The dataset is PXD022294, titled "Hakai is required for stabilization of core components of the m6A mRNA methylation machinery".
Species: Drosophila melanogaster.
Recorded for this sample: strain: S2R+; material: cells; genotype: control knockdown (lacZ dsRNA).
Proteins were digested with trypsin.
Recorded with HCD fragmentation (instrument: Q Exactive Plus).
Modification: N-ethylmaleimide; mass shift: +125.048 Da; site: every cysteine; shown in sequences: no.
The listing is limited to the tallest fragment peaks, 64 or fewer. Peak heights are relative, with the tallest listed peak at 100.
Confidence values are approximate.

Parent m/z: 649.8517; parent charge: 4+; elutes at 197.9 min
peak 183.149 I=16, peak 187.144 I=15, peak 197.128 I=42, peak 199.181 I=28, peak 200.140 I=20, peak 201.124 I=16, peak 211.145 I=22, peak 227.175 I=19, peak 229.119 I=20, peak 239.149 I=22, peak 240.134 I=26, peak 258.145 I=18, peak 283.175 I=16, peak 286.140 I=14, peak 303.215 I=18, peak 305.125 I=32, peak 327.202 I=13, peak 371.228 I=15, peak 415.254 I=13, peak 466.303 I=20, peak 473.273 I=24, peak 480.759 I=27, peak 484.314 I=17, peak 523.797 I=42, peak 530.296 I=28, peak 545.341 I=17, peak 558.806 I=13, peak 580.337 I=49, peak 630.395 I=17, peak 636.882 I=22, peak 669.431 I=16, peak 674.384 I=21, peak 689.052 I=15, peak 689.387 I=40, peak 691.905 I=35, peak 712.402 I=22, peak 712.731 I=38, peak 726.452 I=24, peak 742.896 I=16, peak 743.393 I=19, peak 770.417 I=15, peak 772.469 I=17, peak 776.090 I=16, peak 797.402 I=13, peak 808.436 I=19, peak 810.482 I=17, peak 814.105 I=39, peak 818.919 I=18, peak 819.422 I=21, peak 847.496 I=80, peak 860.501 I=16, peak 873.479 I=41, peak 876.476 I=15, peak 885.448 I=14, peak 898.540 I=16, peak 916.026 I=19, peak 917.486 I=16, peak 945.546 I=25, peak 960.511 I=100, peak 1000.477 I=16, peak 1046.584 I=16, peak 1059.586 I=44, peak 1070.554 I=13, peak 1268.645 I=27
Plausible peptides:
1. GVNW[Trp->Kynurenin]ASFHPTLPLIVSGADDRLVK | 0.80
Observed mass: 2595.378 Da
Interpreted peaks: 480.759 [y9(2+)], 530.296 [y10(2+)], 630.395 [y5], 689.052 [y19(3+)], 691.905 [y13(2+)], 712.731 [y20(3+)], 776.090 [y21(3+)], 814.105 [y22(3+)], 847.496 [y16(2+)], 873.479 [y8], 916.026 [y17(2+)], 917.486 [b18-18(2+)], 960.511 [y9], 1059.586 [y10]